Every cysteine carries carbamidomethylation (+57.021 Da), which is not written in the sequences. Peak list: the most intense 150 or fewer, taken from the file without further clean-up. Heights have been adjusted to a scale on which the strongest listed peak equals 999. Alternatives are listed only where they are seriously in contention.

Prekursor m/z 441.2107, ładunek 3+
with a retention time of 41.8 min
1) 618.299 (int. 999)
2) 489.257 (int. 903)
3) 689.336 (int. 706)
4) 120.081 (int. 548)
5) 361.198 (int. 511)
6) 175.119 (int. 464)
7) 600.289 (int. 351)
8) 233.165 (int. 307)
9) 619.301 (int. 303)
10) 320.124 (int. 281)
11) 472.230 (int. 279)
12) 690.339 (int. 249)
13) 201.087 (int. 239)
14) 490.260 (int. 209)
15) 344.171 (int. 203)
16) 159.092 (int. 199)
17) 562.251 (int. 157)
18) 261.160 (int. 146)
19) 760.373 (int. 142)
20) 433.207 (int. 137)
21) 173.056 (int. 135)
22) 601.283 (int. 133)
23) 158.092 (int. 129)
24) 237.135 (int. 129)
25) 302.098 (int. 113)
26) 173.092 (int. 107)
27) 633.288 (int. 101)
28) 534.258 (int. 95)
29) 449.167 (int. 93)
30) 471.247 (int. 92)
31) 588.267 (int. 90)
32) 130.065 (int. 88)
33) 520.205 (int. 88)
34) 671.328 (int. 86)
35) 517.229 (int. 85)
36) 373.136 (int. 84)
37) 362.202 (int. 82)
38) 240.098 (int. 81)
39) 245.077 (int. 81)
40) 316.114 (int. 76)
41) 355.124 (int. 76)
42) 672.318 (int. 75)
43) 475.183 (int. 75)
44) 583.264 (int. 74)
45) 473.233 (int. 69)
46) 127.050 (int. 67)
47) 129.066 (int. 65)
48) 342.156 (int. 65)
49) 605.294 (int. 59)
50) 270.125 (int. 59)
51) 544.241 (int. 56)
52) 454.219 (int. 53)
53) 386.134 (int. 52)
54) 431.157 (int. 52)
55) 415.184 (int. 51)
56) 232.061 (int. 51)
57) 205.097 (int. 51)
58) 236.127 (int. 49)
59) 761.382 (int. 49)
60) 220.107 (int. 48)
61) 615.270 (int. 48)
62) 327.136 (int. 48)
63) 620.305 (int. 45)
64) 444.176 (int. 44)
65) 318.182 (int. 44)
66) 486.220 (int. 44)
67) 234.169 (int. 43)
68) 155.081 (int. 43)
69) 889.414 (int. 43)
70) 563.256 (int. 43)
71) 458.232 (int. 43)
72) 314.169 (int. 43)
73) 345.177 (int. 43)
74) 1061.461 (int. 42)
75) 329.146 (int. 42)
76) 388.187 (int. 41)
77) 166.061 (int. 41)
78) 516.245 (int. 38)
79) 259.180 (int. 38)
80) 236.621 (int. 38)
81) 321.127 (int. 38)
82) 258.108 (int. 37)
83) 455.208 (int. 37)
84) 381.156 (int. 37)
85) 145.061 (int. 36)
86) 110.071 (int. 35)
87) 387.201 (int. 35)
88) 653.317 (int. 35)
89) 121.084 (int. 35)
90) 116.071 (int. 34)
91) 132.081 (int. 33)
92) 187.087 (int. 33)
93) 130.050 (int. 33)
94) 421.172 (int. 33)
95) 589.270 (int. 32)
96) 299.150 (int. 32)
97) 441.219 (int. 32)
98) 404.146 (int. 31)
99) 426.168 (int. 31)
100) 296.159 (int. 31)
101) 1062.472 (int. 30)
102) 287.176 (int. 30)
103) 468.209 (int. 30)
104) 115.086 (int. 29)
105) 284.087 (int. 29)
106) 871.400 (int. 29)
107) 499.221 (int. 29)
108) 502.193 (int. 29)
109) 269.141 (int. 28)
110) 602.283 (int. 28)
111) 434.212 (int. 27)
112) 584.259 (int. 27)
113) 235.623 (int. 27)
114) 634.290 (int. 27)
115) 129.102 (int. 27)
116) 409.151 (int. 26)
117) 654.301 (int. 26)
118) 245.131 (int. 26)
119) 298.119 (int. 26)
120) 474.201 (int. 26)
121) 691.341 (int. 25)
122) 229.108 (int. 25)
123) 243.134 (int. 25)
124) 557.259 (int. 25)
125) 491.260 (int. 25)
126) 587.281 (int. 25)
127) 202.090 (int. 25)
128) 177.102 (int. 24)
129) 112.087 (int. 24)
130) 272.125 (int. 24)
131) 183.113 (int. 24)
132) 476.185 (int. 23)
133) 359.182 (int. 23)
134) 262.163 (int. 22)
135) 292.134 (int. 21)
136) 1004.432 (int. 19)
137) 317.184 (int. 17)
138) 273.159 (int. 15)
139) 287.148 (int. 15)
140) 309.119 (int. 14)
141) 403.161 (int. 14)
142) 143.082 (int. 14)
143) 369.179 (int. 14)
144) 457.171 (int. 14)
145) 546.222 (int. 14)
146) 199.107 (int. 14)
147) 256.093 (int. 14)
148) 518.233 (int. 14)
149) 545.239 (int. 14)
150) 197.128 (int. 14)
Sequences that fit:
1. LFGDEAAEQWR (99%)
Theoretical neutral mass: 1320.6099 Da | Precursor mass error: +0.3 ppm | Share of listed intensity explained: 75% | From protein: Peroxisomal leader peptide-processing protease (TYSND1, Q2T9J0) | Taxon: Homo sapiens
Explained peaks: 112.087 immonium R-NH3, 115.086 AA-CO internal, 120.081 immonium F, 121.084 immonium F iso1, 143.082 AA internal, 145.061 GD-CO internal, 158.092 y1-NH3, 159.092 immonium W, 173.056 GD internal, 173.092 EA-CO internal, 175.119 y1, 177.102 FG-CO internal, 201.087 EA internal, 202.090 EA internal iso1, 205.097 FG internal, 233.165 a2, 234.169 a2 iso1, 236.621 y3-NH3++, 240.098 EQ-H2O internal, 245.077 DE internal, 245.131 y3++, 258.108 EQ internal, 261.160 b2, 262.163 b2 iso1, 272.125 EAA internal, 284.087 GDE-H2O internal, 302.098 GDE internal, 316.114 DEA internal, 318.182 b3, 320.124 FGD internal, 321.127 FGD internal iso1, 329.146 AEQ internal, 344.171 y2-NH3, 345.177 y2-NH3 iso1, 361.198 y2, 362.202 y2 iso1, 373.136 GDEA internal, 433.207 b4, 434.212 b4 iso1, 449.167 FGDE internal, 471.247 y3-H2O, 472.230 y3-NH3, 473.233 y3-NH3 iso1, 489.257 y3, 490.260 y3 iso1, 491.260 y3 iso2, 534.258 a5, 544.241 b5-H2O, 545.239 b5-H2O iso1, 562.251 b5, 563.256 b5 iso1, 600.289 y4-H2O, 605.294 a6, 618.299 y4, 619.301 y4 iso1, 620.305 y4 iso2, 633.288 b6, 634.290 b6 iso1, 671.328 y5-H2O, 689.336 y5, 690.339 y5 iso1, 691.341 y5 iso2, 760.373 y6, 761.382 y6 iso1, 871.400 y7-H2O, 889.414 y7, 1061.461 y9, 1062.472 y9 iso1

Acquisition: The sample was taken from Homo sapiens. Enzyme: trypsin. Fragmentation | HCD.